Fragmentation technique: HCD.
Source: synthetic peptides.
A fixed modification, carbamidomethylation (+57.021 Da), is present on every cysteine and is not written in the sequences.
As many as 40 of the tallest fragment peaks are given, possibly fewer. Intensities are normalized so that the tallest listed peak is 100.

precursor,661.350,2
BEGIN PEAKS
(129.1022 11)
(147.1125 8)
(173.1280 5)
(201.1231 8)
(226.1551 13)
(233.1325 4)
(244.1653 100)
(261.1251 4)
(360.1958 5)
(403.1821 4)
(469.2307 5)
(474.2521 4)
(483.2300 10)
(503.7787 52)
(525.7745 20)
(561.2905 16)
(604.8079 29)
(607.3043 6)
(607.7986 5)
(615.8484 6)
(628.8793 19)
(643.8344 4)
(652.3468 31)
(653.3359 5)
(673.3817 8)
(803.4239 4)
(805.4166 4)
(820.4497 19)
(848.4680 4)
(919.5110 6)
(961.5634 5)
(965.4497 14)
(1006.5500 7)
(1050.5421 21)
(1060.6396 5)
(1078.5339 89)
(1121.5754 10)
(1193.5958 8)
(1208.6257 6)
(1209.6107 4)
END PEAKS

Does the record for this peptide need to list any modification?
Nope.

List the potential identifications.
* LSDSVFRCLPK [99%]

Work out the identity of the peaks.
y1 +K (147.1125), y2 +P (244.1653), y5 +RCL (673.3817), y6 +F (820.4497), y7 +V (919.5110), y8 +S (1006.5500), y8^2 (503.7787), y9 +D (1121.5754), y9^2 (561.2905), y10^2 +S (604.8079), b2 +LS (201.1231), b4 +DS (403.1821), b7 +VFR (805.4166), b8 +C (965.4497), b8^2 (483.2300), b9 +L (1078.5339), y1-18 (129.1022), y2-18 (226.1551), y6-17 (803.4239), a2 (173.1280), a9 (1050.5421), parent-18^2 (652.3468)

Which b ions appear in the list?
b2, b4, b7, b8 and b9.

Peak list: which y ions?
y1, y2, y5, y6, y7, y8, y9 and y10.

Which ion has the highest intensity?
The ion observed at m/z 244.1653 is y2. It represents the last 2 residues (PK), charge 1+.

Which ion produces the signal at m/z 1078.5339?
m/z 1078.5339, ion b9, the first 9 residues (LSDSVFRCL), charge 1+.